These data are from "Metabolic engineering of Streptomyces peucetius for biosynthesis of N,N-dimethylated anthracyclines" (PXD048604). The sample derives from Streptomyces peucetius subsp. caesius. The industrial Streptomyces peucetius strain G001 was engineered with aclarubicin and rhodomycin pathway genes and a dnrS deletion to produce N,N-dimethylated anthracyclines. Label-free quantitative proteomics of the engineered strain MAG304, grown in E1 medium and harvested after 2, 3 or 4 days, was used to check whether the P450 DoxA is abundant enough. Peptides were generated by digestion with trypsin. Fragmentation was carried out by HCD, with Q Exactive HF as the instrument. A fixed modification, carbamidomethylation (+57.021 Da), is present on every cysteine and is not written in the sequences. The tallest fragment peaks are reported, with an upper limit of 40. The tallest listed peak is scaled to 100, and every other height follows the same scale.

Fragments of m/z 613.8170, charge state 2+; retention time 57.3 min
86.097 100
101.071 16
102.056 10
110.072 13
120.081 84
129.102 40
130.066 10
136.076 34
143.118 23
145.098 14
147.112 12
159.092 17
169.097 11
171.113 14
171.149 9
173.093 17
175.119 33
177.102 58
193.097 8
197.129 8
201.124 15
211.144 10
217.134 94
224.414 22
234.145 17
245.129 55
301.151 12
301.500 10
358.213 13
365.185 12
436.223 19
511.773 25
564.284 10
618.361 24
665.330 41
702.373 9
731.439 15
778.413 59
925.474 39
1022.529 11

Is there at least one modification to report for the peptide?
The answer is no.

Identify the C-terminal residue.
Lysine, K.

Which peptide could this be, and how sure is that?
GFPFLTQAMSK (very strong)

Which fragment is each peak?
y1+	147.112
y2+	234.145
y3+	365.185
y4+	436.223
y5+	564.284
y6+	665.330
y7+	778.413
y8+	925.474
y9+	1022.529
y9++	511.773
y1-H2O+	129.102
a2+	177.102
FP-CO internal	217.134
FP internal	245.129
TQA internal	301.151
PFL internal	358.213
immonium L/I	86.097
immonium Q	101.071
immonium F	120.081

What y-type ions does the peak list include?
y1, y2, y3, y4, y5, y6, y7, y8 and y9.

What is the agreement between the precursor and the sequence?
The m/z calculates to 613.8155, so the error is +2.4 ppm.